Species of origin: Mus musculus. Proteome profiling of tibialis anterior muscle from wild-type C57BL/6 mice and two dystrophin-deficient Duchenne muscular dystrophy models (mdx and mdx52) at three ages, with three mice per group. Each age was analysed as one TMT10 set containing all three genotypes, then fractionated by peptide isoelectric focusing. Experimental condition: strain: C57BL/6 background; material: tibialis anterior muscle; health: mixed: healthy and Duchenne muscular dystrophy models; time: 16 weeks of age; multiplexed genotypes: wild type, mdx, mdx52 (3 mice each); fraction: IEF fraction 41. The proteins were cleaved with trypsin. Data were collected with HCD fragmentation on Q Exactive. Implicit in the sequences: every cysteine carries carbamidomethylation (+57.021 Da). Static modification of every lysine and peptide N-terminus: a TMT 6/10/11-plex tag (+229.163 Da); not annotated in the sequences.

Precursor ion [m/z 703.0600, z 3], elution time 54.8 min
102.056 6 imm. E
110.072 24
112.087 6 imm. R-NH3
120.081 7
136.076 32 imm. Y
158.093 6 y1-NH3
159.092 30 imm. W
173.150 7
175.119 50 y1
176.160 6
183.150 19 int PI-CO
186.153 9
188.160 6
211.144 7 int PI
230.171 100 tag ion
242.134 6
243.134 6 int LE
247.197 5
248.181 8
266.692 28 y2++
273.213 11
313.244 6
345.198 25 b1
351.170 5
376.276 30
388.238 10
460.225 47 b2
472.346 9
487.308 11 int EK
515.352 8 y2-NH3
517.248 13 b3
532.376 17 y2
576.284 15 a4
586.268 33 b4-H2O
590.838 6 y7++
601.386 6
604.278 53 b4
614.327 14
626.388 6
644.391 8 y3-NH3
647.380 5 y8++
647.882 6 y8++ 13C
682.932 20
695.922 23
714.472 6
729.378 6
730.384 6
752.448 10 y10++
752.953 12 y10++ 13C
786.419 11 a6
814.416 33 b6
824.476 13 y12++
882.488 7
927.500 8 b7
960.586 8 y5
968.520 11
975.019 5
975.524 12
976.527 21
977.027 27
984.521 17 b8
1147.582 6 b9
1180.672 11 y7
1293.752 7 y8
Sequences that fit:
  DN(+0.98)GSPILGYWLEKR (confident)
Modifications: deamidation on N2; Monoisotopic mass: 2106.1515 Da; Mass error: +3.1 ppm; Intensity explained: 68%; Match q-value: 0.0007; Source protein: Titin (Ttn, A2ASS6); Position in protein: 16717-16730; Measured neutral mass: 2106.158 Da; Residues the ladder does not order: P5-I6, W10-E12